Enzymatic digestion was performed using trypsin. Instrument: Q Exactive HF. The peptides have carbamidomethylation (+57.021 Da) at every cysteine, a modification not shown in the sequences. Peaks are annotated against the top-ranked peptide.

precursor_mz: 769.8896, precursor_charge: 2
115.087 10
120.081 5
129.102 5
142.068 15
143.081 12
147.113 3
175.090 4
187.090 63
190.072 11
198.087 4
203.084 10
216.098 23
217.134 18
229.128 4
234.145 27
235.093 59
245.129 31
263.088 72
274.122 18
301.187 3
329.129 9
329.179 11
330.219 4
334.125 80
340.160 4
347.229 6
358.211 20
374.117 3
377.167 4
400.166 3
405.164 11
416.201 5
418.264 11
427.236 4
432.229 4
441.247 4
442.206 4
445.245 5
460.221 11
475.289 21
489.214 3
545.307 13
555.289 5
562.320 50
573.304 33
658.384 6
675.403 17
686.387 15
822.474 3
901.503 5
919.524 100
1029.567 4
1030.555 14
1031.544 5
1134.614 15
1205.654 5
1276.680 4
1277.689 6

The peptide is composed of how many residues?
A total of 15 residues.

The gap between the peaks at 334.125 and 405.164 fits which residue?
Taking the difference yields 71.039, in agreement with alanine (A), residue mass 71.037.

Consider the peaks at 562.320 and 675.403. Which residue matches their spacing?
Measured gap 113.083 versus residue mass 113.084: a match to leucine or isoleucine (L/I).

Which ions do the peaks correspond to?
mz,ion
147.113,y1
234.145,y2
347.229,y3
418.264,y4
475.289,y5
562.320,y6
675.403,y7
822.474,y8
919.524,y9
1134.614,y11
1205.654,y12
1276.680,y13
263.088,b2
334.125,b3
405.164,b4
129.102,y1-H2O
1029.567,y10-H2O
1030.555,y10-NH3
235.093,a2
377.167,a4
115.087,internal AA-CO
143.081,internal AA
175.090,internal MA-CO
198.087,internal SQ-H2O
203.084,internal MA
216.098,internal SQ
217.134,internal PF-CO
245.129,internal PF
274.122,internal MAA
329.179,internal ISGA
358.211,internal PFI
445.245,internal PFIS
460.221,internal SQPF
573.304,internal PFISGA
120.081,imm. F
1277.689,y13 13C

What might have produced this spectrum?
MMAASQPFISGAISK, probability 99%

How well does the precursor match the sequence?
Error in ppm: +0.9 (calculated m/z 769.8889).

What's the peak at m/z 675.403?
The ion at m/z 675.403 is y7, corresponding to the last 7 residues (ISGAISK), charge 1+.